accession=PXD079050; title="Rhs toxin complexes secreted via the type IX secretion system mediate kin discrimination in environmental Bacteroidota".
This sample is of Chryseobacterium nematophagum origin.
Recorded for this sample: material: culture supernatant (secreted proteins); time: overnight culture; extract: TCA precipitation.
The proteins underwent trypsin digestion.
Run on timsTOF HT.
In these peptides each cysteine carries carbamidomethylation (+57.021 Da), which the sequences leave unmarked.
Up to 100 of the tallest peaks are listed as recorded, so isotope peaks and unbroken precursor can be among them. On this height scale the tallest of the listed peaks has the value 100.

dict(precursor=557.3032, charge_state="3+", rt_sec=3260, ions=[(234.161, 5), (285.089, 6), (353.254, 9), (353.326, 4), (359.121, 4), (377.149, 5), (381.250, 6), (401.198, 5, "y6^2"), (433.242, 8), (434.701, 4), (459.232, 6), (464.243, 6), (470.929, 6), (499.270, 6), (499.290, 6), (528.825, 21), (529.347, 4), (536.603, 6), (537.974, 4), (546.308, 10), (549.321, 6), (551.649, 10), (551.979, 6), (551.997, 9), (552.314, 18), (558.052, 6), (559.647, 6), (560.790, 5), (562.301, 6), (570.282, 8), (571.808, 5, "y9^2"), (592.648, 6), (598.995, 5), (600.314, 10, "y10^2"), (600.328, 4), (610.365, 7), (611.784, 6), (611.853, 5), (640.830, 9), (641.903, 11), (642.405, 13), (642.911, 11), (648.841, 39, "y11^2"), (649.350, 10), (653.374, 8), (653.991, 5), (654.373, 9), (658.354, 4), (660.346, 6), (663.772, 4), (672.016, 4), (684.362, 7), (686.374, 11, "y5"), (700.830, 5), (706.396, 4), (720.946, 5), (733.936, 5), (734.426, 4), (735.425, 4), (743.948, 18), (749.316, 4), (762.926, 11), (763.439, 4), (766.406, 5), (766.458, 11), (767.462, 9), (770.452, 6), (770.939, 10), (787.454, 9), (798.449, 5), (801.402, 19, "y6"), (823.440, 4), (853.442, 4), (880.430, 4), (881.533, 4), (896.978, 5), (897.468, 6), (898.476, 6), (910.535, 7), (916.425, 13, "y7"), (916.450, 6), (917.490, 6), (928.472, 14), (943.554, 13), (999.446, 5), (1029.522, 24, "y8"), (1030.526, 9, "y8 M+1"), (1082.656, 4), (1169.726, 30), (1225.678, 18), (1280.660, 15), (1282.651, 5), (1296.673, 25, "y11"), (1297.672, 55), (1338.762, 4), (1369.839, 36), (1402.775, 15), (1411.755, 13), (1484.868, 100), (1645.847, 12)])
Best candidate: FLLPGIIDDQVHFR
Estimated probability: 90%
Mods: none | Elemental formula: C79H120N20O20 | Calculated monoisotopic mass: 1668.8988 Da | Precursor error: -6.6 ppm | Intensity explained: 16% | Cleavages seen: 7 of 13 | Neutral mass: 1668.888 Da | Stretches of unproven order: F1-L3, Q10-R14